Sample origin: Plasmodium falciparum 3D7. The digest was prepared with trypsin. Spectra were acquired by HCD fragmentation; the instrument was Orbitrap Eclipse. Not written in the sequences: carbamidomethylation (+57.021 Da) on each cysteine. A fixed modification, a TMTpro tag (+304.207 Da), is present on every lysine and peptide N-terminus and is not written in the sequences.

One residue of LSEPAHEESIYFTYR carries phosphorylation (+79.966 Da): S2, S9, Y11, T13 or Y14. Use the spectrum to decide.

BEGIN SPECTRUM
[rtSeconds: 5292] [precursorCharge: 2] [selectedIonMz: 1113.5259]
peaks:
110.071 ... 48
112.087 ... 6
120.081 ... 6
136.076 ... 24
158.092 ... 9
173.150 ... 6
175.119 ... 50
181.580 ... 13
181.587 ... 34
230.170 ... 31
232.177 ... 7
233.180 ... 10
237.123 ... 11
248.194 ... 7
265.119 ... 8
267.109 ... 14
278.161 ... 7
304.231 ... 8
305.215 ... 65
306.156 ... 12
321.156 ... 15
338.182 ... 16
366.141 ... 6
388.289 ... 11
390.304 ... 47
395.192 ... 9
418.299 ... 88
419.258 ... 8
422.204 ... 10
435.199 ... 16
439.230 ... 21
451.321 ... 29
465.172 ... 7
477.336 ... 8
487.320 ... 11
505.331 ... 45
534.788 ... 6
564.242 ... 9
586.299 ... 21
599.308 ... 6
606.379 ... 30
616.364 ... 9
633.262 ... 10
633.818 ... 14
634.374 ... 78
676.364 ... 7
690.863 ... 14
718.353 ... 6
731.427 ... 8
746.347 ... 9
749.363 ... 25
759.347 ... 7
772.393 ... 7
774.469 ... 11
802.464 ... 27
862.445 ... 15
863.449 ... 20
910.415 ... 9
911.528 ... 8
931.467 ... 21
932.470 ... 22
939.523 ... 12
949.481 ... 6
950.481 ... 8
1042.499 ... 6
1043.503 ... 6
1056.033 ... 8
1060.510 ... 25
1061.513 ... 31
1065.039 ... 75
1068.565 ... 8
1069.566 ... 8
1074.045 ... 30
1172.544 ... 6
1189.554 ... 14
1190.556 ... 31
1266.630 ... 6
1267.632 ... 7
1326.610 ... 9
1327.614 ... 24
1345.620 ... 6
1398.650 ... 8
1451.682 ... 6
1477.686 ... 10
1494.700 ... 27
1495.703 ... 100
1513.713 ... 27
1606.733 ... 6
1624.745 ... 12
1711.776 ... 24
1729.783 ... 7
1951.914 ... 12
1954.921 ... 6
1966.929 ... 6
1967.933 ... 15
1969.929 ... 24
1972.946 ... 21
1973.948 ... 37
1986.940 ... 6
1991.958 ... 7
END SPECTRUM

Compatible with y5 at 749.363, y6 at 862.445 and b10 at 1477.686: S9. Not compatible: Y11. The evidence from y3 at 439.230, y4 at 586.299 and y5 at 749.363 fits S9 and not T13. Checked against y3 at 439.230, y4 at 586.299 and y5 at 749.363: S9 fits, no fit for Y14. It is on S9, making the peptide LSEPAHEES[+79.9663]IYFTYR.

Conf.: 99%
Peak annotations: b1 = 418.30 | b3 = 634.37 | cleaved tag = 305.22 | y1 = 175.12 | imm. H = 110.07 | a1 = 390.30 | b2 = 505.33 | y8-H3PO4 isotope = 1061.51 | a3 = 606.38 | y12-H3PO4 = 1494.70 | b5 = 802.46 | y5 = 749.36 | y8-H3PO4 = 1060.51 | imm. Y = 136.08 | y7-H3PO4 isotope = 932.47 | y4 = 586.30 | y3 = 439.23 | y7-H3PO4 = 931.47 | EPAH internal = 435.20 | y2 = 338.18 | y6 = 862.45 | y2-NH3 = 321.16 | b9-H3PO4++ = 633.82 | HE internal = 267.11 | y9-H3PO4 = 1189.55 | PAH internal = 306.16 | b6 = 939.52 | a5 = 774.47 | TY-CO internal = 237.12 | b2-H2O = 487.32 | y3-NH3 = 422.20 | b10 = 1477.69 | y10-H3PO4 = 1326.61 | y1-NH3 = 158.09 | b3-H2O = 616.36 | PAHEE internal = 564.24 | TY internal = 265.12 | a6 = 911.53 | b4 = 731.43 | b7 isotope = 1069.57 | b7 = 1068.57 | a2 = 477.34 | b9-H3PO4 isotope = 1267.63 | imm. F = 120.08 | imm. R-NH3 = 112.09 | b8++ = 599.31 | b7++ = 534.79 | b9-H3PO4 = 1266.63